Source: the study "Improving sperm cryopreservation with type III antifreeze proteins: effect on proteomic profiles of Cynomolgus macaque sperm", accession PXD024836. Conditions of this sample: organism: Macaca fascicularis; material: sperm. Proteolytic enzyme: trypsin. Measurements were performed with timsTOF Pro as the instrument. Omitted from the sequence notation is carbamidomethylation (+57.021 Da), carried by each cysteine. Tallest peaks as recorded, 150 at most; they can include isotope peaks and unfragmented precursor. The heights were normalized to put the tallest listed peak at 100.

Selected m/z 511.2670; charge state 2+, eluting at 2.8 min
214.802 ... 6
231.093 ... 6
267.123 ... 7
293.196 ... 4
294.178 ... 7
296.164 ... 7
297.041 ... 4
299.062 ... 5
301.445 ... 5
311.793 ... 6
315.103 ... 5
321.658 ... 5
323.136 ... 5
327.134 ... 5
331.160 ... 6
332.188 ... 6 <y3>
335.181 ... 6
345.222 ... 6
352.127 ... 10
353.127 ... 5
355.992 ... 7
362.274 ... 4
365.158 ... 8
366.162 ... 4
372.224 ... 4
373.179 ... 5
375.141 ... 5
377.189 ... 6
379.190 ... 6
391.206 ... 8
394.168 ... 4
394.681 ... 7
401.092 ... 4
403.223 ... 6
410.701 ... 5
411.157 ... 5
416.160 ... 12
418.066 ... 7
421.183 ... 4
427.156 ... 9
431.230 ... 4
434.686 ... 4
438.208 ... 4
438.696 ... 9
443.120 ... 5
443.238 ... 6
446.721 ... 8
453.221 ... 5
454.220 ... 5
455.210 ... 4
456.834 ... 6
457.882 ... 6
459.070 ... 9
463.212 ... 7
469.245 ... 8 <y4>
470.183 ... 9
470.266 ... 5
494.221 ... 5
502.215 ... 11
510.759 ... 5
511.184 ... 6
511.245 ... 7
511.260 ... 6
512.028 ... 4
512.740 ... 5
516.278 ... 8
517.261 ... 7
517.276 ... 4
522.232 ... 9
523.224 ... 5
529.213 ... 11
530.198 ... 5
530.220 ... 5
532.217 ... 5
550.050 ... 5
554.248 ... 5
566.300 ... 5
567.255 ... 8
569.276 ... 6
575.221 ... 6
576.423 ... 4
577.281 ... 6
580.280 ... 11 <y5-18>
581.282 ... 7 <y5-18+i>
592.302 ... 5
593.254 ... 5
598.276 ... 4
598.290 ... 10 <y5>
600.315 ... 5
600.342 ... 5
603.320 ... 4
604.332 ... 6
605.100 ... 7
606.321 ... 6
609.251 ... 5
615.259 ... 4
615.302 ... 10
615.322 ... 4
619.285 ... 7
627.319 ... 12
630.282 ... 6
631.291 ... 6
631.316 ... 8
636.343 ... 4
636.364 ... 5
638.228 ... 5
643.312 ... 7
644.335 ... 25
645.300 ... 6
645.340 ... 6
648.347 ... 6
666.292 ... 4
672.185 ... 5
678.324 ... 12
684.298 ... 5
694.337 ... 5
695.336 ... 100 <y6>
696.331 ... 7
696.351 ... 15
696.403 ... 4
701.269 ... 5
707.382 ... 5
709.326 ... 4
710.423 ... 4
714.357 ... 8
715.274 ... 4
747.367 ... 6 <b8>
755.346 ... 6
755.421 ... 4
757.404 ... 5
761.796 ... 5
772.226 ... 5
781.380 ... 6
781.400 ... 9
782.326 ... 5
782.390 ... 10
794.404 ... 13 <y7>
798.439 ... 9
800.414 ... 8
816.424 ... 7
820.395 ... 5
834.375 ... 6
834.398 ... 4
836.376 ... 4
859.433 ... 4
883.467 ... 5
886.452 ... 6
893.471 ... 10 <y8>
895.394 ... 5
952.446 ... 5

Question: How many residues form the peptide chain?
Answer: It has 10 residues.

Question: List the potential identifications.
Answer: GAVVPEHGQK
Chance of being right: 0.99

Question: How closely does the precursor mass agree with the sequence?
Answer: That is an error of -15.4 ppm, since the calculated m/z is 511.2749.

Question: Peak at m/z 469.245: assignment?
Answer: m/z 469.245: y4, the last 4 residues (HGQK), charge 1+.